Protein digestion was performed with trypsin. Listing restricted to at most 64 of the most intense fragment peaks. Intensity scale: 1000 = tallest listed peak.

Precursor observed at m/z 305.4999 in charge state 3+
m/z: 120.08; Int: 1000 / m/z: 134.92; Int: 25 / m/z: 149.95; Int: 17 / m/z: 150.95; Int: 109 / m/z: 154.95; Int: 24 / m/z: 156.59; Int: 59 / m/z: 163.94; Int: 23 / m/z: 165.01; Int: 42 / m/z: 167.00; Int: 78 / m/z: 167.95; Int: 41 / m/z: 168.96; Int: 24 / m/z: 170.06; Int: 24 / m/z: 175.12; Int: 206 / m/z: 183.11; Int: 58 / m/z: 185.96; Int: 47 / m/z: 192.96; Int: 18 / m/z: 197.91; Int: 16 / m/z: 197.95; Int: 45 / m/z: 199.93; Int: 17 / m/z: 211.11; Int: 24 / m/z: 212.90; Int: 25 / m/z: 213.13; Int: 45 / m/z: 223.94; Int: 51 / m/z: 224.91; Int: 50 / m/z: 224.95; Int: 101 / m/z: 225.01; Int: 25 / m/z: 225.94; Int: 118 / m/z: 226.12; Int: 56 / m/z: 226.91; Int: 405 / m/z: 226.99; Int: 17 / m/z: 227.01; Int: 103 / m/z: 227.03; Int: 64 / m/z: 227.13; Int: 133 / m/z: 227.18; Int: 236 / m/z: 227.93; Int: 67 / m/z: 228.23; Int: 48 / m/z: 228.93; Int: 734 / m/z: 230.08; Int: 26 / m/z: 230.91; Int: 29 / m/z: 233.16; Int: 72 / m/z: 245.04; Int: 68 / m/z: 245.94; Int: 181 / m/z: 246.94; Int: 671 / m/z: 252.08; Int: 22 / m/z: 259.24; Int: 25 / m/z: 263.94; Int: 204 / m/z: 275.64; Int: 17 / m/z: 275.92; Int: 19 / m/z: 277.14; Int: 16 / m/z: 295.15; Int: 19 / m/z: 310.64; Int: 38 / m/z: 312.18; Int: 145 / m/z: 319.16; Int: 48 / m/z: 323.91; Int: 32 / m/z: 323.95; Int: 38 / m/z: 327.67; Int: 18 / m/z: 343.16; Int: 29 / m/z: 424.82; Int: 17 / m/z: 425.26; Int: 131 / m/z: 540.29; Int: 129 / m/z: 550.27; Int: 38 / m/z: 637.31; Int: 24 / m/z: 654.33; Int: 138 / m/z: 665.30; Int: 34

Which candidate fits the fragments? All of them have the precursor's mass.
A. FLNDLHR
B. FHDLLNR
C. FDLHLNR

A
Looking at matched b and y ions, we get 8 for A, 1 for B and 1 for C.

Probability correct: 0.99
Interpreted peaks: 120.08 Imm-F, 175.12 y1, 312.18 y2, 654.33 y5, 425.26 y3, 540.29 y4, 233.16 a2, 156.59 y2 2+, 319.16 y5-NH3 2+, 213.13 y3 2+, 343.16 internal LND, 637.31 y5-NH3, 295.15 y2-NH3, 327.67 y5 2+